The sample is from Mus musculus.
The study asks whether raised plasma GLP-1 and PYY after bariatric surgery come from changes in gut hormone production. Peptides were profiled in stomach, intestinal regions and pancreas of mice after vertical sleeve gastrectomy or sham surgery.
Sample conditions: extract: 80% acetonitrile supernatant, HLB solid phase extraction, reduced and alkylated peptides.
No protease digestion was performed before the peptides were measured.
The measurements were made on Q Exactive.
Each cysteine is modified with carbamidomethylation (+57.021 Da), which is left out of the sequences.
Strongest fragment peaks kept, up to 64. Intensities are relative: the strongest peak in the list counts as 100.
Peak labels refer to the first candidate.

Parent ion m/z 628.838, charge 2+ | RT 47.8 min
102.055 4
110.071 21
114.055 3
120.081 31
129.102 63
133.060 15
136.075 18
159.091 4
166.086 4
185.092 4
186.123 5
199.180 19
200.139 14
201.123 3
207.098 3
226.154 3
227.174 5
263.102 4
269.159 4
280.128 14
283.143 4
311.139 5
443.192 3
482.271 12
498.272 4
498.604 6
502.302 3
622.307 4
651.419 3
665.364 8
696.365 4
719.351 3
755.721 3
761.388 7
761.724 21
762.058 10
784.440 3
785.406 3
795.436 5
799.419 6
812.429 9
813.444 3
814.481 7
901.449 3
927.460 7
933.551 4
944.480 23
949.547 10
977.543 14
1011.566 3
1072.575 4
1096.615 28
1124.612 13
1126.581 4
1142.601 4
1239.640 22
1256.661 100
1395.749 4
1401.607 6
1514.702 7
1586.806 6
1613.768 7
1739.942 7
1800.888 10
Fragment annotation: 114.055: b1, 120.081: immonium F, 133.060: y1, 136.075: immonium Y, 185.092: b2, 263.102: y2-NH3, 280.128: y2, 443.192: y3, 502.302: internal PKLY, 651.419: b6, 665.364: internal PKLYY, 812.429: internal PKLYYF, 814.481: b7, 927.460: y7-NH3, 944.480: y7, 949.547: a8, 977.543: b8, 1072.575: y8, 1096.615: a9, 1124.612: b9, 1126.581: y9-NH3, 1256.661: prec
Candidate sequences: {"[Acetyl]-AAKPKLYYFN": "very high"}
Modifications: acetylation on the N-terminus | Molecular formula: C62H89N13O15 | Calculated mass: 1255.6601 Da | Matched intensity: 49% | Bond coverage: 7 of 9 | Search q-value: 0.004 | Residues the ladder does not order: P4-L6